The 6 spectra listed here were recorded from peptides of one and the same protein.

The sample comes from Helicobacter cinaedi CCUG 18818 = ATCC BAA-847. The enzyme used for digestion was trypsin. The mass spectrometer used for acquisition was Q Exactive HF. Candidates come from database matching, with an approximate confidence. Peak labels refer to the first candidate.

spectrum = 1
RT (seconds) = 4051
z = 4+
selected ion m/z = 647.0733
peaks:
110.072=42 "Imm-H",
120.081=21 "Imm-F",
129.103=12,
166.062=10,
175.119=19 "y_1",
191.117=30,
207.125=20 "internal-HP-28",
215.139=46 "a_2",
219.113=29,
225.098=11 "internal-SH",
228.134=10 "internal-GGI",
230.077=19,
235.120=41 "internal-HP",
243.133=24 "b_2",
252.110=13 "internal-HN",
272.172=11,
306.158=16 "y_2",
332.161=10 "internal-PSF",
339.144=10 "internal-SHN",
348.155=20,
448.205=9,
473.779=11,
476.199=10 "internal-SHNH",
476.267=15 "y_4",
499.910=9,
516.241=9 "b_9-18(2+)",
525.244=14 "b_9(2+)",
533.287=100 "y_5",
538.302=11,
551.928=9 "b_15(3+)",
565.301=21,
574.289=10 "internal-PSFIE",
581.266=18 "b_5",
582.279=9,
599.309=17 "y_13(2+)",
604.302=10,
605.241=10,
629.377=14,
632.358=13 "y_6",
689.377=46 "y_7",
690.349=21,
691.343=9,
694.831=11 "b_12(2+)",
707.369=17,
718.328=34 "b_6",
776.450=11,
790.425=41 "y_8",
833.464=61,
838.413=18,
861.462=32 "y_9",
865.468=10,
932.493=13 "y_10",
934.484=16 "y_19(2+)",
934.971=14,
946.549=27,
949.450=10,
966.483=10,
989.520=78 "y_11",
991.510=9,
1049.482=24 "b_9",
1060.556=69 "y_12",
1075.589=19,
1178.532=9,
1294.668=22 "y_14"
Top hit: IESHNHPSFIEPHAGAATGVGGIMR
Confidence: 0.99

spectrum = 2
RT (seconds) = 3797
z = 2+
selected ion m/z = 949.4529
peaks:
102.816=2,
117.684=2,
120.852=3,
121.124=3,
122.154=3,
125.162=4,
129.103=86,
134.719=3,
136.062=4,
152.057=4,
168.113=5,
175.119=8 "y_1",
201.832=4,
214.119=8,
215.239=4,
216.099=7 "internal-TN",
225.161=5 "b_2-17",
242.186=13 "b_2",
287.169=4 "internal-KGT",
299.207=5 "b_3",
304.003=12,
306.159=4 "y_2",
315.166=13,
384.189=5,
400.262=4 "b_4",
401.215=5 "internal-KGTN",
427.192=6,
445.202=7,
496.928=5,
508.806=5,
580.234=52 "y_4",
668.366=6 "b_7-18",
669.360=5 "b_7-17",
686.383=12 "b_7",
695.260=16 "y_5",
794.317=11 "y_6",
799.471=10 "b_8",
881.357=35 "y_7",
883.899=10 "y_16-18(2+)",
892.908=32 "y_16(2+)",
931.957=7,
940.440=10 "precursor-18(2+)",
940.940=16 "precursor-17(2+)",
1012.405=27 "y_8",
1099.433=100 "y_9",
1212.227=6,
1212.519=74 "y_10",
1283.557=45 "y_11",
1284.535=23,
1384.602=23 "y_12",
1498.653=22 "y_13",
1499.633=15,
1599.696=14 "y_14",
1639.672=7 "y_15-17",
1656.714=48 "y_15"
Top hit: IKGTNTALSMSVDC[+57.0215]NMR
Confidence: 0.99

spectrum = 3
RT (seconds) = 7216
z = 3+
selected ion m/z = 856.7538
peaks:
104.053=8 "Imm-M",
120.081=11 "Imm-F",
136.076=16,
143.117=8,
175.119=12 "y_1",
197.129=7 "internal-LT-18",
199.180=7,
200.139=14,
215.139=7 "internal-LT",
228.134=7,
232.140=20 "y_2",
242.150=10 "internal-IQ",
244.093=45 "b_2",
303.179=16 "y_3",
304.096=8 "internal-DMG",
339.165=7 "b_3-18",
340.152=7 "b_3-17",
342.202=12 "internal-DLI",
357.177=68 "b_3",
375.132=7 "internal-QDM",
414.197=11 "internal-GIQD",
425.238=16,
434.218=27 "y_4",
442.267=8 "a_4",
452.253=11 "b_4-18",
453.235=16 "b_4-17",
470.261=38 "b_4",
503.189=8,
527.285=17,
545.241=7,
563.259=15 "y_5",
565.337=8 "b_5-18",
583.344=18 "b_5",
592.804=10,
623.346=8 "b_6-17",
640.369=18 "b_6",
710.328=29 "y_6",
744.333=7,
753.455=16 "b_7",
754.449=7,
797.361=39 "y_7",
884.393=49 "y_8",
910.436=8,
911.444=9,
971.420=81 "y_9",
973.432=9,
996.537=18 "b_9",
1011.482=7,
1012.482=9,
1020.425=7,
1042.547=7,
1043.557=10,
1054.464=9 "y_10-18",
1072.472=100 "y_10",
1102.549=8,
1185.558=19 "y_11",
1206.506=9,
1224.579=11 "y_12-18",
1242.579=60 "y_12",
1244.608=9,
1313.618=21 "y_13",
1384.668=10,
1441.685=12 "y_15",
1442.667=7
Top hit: QDLIIGIQDMGAAGLTSSSFEMAGR
Confidence: 0.99

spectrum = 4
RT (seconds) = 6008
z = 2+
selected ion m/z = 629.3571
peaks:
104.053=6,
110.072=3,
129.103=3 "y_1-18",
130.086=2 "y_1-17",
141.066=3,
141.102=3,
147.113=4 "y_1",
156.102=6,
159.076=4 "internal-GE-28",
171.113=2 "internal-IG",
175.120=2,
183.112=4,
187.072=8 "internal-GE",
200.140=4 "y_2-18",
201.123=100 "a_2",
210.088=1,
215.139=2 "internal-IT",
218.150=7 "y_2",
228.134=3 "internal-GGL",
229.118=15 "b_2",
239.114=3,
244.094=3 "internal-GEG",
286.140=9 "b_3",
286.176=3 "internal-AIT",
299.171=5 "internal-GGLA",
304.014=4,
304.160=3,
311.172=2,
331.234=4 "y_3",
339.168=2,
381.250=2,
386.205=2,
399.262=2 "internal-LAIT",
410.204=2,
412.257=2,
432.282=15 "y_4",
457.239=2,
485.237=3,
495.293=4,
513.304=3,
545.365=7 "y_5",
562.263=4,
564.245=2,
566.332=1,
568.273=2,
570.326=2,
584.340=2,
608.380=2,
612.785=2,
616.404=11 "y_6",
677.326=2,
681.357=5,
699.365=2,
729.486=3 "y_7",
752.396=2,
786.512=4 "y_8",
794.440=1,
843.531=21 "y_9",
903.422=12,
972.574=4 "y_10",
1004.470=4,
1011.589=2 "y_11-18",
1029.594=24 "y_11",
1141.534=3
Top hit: DIGEGGLAITLAK
Confidence: 0.99

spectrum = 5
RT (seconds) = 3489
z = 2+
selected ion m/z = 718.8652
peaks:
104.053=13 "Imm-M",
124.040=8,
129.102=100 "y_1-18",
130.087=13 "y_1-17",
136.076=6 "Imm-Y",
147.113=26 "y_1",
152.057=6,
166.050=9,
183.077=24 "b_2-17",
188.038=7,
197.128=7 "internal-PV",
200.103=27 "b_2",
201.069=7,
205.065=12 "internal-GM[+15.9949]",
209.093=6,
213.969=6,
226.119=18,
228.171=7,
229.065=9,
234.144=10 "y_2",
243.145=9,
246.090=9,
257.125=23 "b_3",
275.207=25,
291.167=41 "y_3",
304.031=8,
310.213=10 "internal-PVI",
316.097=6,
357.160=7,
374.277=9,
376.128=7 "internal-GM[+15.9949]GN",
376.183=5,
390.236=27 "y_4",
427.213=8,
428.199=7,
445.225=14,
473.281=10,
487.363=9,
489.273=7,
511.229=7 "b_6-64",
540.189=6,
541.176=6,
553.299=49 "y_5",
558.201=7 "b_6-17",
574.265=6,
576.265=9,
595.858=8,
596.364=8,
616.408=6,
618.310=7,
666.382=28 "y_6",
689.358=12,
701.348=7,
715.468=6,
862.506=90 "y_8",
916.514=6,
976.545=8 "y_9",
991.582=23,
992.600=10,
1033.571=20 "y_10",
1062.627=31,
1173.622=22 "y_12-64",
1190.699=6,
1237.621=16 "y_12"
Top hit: AQGM[+15.9949]GNPVIYVGSK
Confidence: 0.99
Likely co-fragmented peptide: MNKAEFVELVKK [z=2] - b_2 246.090, y_2 275.207, y_3 374.277, b_4 445.225, y_4 487.363, b_5 574.265, y_5 616.408, y_6 715.468, y_8 991.582, y_9 1062.627

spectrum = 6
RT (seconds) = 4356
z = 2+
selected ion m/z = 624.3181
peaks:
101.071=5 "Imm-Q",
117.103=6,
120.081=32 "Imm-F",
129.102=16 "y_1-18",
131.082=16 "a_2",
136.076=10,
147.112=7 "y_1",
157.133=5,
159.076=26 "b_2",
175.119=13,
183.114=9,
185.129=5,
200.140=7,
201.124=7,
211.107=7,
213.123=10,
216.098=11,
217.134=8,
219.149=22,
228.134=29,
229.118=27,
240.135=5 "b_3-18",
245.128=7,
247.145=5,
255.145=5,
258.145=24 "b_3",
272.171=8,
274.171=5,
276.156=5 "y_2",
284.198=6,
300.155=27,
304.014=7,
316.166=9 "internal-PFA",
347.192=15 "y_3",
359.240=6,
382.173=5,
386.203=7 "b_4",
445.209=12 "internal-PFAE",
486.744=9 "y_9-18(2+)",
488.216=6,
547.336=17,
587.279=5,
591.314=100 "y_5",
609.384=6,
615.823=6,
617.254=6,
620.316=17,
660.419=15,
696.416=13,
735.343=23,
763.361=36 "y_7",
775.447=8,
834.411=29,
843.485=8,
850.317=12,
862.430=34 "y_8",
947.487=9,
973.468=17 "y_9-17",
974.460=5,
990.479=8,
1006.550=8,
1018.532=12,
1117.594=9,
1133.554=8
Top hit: SAVQVGDPFAEK
Confidence: 0.99
Likely co-fragmented peptide: FVSQYKNEVDLPFKR [z=3] - y_1 175.119, b_2 247.145, y_4 547.336, y_5 660.419, y_6 775.447, y_9 1117.594

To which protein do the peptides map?
Phosphoribosylformylglycinamidine synthase subunit PurL (purL, A0ABN0BDH4).

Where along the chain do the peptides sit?
IESHNHPSFIEPHAGAATGVGGIMR (97-121), AQGMGNPVIYVGSK (209-222), SAVQVGDPFAEK (247-258), QDLIIGIQDMGAAGLTSSSFEMAGR (270-294), IKGTNTALSMSVDCNMR (454-470), DIGEGGLAITLAK (639-651).

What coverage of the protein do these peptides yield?
They cover 106 of 745 residues (14%).